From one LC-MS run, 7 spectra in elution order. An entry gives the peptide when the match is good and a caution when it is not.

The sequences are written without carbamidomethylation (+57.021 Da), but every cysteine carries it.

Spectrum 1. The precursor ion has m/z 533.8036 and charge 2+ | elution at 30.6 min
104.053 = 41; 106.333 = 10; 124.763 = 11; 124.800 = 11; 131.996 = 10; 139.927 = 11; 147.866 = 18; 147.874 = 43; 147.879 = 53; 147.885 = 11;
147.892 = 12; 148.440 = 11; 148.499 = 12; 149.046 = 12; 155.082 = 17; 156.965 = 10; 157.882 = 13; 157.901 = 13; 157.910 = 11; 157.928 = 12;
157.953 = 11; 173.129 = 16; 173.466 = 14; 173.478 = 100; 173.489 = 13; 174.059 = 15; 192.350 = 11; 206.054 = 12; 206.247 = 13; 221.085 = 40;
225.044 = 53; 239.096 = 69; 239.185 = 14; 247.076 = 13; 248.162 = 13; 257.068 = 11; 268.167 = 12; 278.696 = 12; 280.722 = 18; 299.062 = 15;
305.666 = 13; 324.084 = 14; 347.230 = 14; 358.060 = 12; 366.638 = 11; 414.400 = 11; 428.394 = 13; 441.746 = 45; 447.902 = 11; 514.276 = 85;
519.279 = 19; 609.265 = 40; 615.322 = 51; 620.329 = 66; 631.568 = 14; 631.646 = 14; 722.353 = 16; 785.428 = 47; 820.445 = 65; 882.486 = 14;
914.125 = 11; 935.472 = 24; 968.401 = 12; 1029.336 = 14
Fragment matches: {"514.276": "y5+", "615.322": "y6+", "785.428": "y8+", "882.486": "y9+", "441.746": "y9++"}
Best hit: LAPGITPGNAR
Posterior probability: 90%
Bonds covered: 4 of 10 | Order not shown by the fragments: L1-A2, G4-I5, P7-R11

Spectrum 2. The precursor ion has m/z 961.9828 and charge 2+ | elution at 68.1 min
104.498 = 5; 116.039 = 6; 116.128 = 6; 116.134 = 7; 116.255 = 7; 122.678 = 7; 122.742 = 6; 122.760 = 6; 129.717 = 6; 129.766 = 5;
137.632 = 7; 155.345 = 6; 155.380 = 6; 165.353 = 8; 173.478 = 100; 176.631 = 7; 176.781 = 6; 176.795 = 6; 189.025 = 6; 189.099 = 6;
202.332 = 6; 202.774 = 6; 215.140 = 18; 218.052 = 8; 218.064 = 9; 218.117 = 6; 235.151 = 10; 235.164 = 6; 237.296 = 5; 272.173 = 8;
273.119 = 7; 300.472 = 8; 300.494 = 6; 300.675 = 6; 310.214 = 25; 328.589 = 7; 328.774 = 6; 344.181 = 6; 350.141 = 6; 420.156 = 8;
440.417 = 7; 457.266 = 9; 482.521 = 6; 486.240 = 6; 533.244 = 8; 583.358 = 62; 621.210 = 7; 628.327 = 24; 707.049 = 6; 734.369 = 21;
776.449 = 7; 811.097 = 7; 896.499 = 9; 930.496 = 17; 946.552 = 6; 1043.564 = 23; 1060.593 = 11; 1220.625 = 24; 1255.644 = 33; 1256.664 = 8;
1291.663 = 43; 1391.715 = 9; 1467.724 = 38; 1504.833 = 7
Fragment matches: {"272.173": "y2+", "776.449": "y6+", "946.552": "y8+", "1060.593": "y10+", "1220.625": "y11+", "1291.663": "y12+", "273.119": "b3+", "420.156": "b4+", "533.244": "b5+", "1043.564": "y10-NH3+"}
Best hit: SNAM[Oxidation]LVACGGAVNVYKPR
Posterior probability: 99%
Bonds covered: 9 of 17 | Order not shown by the fragments: S1-A3, A11-V12, N13-K16, P17-R18

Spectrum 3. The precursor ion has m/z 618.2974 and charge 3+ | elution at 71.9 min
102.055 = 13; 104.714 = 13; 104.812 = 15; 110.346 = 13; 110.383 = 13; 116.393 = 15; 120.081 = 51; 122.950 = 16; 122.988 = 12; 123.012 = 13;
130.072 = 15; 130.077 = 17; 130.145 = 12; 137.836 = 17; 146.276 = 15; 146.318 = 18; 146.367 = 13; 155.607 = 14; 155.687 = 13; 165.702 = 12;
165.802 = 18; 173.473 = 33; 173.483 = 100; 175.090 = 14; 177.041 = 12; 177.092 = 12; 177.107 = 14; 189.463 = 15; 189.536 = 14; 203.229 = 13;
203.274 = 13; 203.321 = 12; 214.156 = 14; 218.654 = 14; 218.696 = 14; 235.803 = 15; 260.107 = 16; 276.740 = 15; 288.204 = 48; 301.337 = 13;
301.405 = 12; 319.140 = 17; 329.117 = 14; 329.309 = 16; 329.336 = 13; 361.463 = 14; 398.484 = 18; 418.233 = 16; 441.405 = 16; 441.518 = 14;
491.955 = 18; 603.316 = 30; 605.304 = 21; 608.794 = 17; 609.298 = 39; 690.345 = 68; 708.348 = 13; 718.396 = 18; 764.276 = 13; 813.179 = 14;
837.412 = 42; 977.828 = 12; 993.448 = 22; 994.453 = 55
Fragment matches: {"418.233": "y4+", "603.316": "y6+", "690.345": "y7+", "837.412": "y8+", "260.107": "b3+", "175.090": "a2+", "102.055": "E immonium", "120.081": "F immonium"}
Best hit: MAGLLGESEQFSGQAEAK
Posterior probability: 90%
Bonds covered: 5 of 17 | Order not shown by the fragments: M1-G3, L4-Q10, G13-Q14, A15-K18

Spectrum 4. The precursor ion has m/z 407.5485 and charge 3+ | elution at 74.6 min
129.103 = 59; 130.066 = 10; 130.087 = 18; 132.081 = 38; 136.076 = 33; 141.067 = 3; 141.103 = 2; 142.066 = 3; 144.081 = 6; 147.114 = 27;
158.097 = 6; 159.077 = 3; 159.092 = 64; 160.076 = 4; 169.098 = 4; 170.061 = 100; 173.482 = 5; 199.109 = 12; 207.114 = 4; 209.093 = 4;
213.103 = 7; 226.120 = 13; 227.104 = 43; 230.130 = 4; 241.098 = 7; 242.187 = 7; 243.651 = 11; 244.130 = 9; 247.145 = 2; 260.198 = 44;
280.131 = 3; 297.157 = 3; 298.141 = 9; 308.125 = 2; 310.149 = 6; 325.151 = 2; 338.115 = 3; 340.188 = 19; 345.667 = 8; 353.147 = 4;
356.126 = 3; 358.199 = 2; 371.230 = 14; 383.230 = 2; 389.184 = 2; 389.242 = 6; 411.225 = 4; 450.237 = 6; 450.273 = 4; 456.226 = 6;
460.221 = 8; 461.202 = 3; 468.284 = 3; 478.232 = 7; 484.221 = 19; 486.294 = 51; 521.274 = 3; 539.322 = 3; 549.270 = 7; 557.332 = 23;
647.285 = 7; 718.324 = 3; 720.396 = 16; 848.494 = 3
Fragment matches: {"147.114": "y1+", "260.198": "y2+", "389.242": "y3+", "486.294": "y4+", "243.651": "y4++", "557.332": "y5+", "720.396": "y6+", "848.494": "y7+", "129.103": "y1-H2O+", "130.087": "y1-NH3+", "242.187": "y2-H2O+", "371.230": "y3-H2O+", "468.284": "y4-H2O+", "539.322": "y5-H2O+", "484.221": "b4-NH3+", "647.285": "b5-NH3+", "718.324": "b6-NH3+", "230.130": "a2+", "141.103": "int AP-CO", "169.098": "int AP", "199.109": "int PE-CO", "209.093": "int PE-H2O", "227.104": "int PE", "244.130": "int DK", "280.131": "int APE-H2O", "298.141": "int APE", "340.188": "int PEL", "411.225": "int APEL", "461.202": "int YAPE", "478.232": "int ADKY", "136.076": "Y immonium", "159.092": "W immonium"}
Best hit: WADKYAPELK
Posterior probability: 99%
Bonds covered: 7 of 9 | Order not shown by the fragments: W1-D3

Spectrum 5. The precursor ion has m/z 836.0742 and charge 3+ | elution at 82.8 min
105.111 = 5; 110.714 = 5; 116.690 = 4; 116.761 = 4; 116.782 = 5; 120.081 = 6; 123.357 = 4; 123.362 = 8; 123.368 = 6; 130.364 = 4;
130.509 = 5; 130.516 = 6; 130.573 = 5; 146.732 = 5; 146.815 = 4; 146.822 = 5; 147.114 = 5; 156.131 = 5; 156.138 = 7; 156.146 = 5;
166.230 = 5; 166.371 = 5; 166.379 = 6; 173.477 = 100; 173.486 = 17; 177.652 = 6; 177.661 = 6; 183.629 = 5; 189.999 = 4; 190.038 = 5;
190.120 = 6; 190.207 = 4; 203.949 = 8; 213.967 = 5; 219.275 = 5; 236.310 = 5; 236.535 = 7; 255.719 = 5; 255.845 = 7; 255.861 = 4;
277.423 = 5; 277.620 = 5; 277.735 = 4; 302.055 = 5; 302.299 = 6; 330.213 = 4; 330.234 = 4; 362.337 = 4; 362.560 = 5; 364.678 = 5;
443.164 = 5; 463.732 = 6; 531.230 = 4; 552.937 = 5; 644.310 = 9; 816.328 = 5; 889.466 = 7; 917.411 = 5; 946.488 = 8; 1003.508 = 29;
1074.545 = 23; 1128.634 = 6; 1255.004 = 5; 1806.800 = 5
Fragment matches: {"147.114": "y1+", "889.466": "y9+", "946.488": "y10+", "1003.508": "y11+", "1074.545": "y12+", "644.310": "b6+", "917.411": "b9+", "120.081": "F immonium"}
Best hit: ALCEAVADSPAFSIAGGGDTVAAVEK
Posterior probability: 90%
Bonds covered: 7 of 25 | Order not shown by the fragments: A1-V6, A7-S9, P10-I14, G18-E25

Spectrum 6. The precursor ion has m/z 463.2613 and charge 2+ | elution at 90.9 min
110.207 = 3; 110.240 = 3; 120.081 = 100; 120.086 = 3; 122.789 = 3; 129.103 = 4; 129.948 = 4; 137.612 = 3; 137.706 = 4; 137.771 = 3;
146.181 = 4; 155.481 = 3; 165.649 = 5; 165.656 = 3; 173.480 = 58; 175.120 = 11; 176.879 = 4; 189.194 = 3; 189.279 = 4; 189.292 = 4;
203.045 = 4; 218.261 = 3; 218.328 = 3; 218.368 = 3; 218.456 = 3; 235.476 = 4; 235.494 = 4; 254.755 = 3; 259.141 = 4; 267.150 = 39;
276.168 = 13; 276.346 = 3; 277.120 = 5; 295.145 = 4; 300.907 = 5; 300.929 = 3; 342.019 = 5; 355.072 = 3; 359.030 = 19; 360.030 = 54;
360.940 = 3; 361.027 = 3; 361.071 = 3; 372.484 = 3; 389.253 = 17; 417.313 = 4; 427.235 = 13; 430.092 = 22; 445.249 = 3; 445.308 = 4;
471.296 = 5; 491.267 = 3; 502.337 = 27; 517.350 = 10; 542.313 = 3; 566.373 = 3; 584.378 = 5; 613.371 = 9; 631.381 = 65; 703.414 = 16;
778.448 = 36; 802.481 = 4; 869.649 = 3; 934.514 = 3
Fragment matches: {"175.120": "y1+", "276.168": "y2+", "389.253": "y3+", "502.337": "y4+", "631.381": "y5+", "778.448": "y6+", "295.145": "b2+", "259.141": "y2-NH3+", "613.371": "y5-H2O+", "267.150": "a2+", "277.120": "int FE", "120.081": "F immonium"}
Best hit: FFELLTR
Posterior probability: 99%
Bonds covered: 6 of 6 | Order not shown by the fragments: none
Probably co-isolated: KATVALVADTLRK (3+), giving b5+ 471.296, y4+ 517.350, b6+ 584.378, y6+ 703.414, y7+ 802.481

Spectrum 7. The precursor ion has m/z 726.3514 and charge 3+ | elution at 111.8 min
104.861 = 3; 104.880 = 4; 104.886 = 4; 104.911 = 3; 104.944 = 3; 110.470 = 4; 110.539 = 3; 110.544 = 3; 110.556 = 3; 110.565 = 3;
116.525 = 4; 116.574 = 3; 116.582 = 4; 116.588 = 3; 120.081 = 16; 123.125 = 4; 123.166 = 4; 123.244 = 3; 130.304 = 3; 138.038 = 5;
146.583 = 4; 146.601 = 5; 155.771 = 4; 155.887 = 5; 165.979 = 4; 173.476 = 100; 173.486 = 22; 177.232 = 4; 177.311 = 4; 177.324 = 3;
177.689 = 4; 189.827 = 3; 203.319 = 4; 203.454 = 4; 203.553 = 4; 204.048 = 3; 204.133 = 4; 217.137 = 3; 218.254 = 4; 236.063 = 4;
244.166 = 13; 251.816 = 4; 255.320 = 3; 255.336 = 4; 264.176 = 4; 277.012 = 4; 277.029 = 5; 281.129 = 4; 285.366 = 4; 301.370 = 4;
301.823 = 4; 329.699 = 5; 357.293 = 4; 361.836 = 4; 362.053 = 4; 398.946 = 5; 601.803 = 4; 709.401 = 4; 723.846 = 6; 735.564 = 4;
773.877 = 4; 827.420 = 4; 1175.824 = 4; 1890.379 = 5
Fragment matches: {"244.166": "y2+", "827.420": "y9+", "723.846": "y15++", "120.081": "F immonium"}
Best hit: AAFNDLVANFDTAHGGFGGAPK
Posterior probability: 60%

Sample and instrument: The sample is from Nitratidesulfovibrio vulgaris str. Hildenborough. The protein sample was treated with trypsin for digestion. Fragmentation by HCD; spectra measured on Orbitrap Fusion.